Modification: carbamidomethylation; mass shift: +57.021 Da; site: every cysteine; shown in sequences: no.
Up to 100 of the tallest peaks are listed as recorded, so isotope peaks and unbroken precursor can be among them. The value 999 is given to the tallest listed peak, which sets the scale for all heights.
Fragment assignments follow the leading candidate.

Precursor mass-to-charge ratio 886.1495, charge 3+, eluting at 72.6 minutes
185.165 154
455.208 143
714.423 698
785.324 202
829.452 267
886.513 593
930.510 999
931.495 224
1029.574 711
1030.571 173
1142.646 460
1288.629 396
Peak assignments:
  930.510 y8
  1029.574 y9 +V
  1142.646 y10 +L
  714.423 b7
  829.452 b8 +D
  1288.629 b12
  185.165 a2
  1030.571 y9 iso1
Candidates: {"LVGSFPIDESDQILLVTDQGQLIR": "90%"}
PTMs: none; Formula: C118H194N30O39; Precursor mass error: +5.5 ppm; Share of listed intensity explained: 77%; Bond coverage: 6 of 23; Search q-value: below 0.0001; Taxon: Caulobacter vibrioides; Precursor neutral mass: 2655.427 Da; Residues whose order the peaks leave open: L1-I7, E9-Q12, T17-R24

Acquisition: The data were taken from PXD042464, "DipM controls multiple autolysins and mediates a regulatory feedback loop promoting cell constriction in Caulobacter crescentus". The biological source of the sample is Caulobacter vibrioides. The study maps protein interaction partners of the cell-division regulator DipM and its autolysin targets in Caulobacter crescentus by crosslinking co-immunoprecipitation and mass spectrometry. These runs belong to the SdpA-FLAG bait experiment, in which the FLAG-tagged lytic transglycosylase SdpA is compared with an untagged SdpA control strain. Experimental condition: strain: NA1000 derivative; material: cells; extract: anti-FLAG co-immunoprecipitation after formaldehyde crosslinking. Digestion was done with trypsin. MS instrument: Q Exactive Plus | fragmentation: HCD.